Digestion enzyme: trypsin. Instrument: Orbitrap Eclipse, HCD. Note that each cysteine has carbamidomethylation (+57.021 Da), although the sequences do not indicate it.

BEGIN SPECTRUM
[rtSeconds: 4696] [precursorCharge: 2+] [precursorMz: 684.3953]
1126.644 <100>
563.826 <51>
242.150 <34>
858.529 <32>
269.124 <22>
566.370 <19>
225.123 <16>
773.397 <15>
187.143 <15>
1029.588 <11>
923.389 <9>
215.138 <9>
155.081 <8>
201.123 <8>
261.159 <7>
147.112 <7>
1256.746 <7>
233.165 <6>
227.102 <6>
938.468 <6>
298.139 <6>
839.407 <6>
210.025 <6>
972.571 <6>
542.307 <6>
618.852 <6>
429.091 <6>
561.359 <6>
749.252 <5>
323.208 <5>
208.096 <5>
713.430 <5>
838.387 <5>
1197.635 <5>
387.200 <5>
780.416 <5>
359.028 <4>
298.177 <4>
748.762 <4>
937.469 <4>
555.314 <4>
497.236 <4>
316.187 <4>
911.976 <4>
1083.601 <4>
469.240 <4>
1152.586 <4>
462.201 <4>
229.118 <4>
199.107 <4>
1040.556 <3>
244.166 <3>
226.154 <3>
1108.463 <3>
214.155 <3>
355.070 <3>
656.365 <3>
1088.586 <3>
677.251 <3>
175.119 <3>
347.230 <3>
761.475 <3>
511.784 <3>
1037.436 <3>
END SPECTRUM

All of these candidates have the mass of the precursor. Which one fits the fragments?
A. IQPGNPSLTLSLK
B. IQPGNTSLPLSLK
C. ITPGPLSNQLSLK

Answer: A (IQPGNPSLTLSLK).

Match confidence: very strong
Peak labels: 147.11 = y_1 +K, 347.23 = y_3 +SL, 561.36 = y_5 +TL, 761.48 = y_7 +SL, 858.53 = y_8 +P, 972.57 = y_9 +N, 1029.59 = y_10 +G, 1126.64 = y_11 +P, 563.83 = y_11^2, 242.15 = b_2 +IQ, 555.31 = y_11-17^2, 618.85 = y_12-18^2, 225.12 = b_2-17, 214.16 = a_2, 155.08 = PG internal, 187.14 = LT-28 internal, 201.12 = SL internal, 215.14 = LT internal, 269.12 = PGN internal, 298.18 = PSL internal